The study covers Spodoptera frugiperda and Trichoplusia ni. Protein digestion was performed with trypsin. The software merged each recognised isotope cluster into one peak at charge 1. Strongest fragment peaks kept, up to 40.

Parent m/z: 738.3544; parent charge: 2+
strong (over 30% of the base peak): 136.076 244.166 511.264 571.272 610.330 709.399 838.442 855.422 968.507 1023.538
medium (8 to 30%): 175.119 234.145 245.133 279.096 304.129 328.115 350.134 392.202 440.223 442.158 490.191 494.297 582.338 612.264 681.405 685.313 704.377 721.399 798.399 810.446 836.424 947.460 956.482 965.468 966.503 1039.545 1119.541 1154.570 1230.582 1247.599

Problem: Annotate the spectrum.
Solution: {"136.076": "Y immonium", "244.166": "y2", "279.096": "YD internal", "304.129": "b3-18", "328.115": "PDD internal", "350.134": "YDA internal", "442.158": "NPDD internal", "490.191": "b5-18", "511.264": "y10-18(2+)", "571.272": "y5", "685.313": "y6", "798.399": "y7", "855.422": "y8", "968.507": "y9", "1039.545": "y10", "1154.570": "y11"}

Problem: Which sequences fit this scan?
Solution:
- GTYDAIGLNPDDPK - 99%